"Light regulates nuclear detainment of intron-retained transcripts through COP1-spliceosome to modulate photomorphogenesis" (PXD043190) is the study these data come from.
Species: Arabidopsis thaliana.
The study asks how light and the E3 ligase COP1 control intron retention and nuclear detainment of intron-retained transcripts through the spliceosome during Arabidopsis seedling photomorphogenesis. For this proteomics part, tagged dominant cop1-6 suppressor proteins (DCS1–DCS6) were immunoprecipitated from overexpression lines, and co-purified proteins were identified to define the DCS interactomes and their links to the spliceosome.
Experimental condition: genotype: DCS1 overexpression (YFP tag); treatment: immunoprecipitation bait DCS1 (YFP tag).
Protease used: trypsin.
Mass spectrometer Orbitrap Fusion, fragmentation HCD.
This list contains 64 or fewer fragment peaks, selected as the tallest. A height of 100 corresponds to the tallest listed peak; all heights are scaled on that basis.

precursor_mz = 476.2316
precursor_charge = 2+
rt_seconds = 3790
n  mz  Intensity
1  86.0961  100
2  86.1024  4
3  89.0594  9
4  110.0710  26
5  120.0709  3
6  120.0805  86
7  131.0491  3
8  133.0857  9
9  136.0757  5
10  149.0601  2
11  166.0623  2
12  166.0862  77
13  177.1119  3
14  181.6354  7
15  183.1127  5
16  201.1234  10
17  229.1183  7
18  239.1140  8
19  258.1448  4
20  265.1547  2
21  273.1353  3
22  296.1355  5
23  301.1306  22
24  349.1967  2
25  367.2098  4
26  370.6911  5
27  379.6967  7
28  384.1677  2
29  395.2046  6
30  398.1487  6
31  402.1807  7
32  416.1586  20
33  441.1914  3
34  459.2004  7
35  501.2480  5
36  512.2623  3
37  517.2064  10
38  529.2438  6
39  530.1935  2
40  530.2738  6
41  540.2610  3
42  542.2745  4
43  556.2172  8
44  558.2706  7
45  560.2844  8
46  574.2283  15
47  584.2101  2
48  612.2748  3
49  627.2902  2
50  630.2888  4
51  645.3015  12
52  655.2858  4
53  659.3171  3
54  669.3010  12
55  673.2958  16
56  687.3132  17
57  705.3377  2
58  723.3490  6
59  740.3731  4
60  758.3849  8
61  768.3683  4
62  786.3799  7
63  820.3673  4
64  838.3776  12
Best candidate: IDYHTGVF
Est. probability: 0.99
Close rivals: none found
Monoisotopic mass: 950.4498 Da
Precursor mass error: -1.2 ppm
Bond coverage: 7 of 7
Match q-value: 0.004
Neutral mass: 950.449 Da
Explained peaks:
- 86.0961: immonium L/I
- 110.0710: immonium H
- 120.0805: immonium F
- 136.0757: immonium Y
- 166.0862: y1
- 201.1234: a2
- 229.1183: b2
- 239.1140: HT internal
- 258.1448: TGV internal
- 265.1547: y2
- 273.1353: YH-CO internal
- 296.1355: HTG internal
- 301.1306: YH internal
- 384.1677: YHT-H2O internal
- 395.2046: HTGV internal
- 402.1807: YHT internal
- 416.1586: DYH internal
- 459.2004: YHTG internal
- 501.2480: a4
- 517.2064: DYHT internal
- 529.2438: b4
- 542.2745: y5-H2O
- 560.2844: y5
- 612.2748: b5-H2O
- 630.2888: b5
- 659.3171: a6
- 669.3010: b6-H2O
- 687.3132: b6
- 705.3377: y6-H2O
- 723.3490: y6
- 758.3849: a7
- 768.3683: b7-H2O
- 786.3799: b7
- 820.3673: y7-H2O
- 838.3776: y7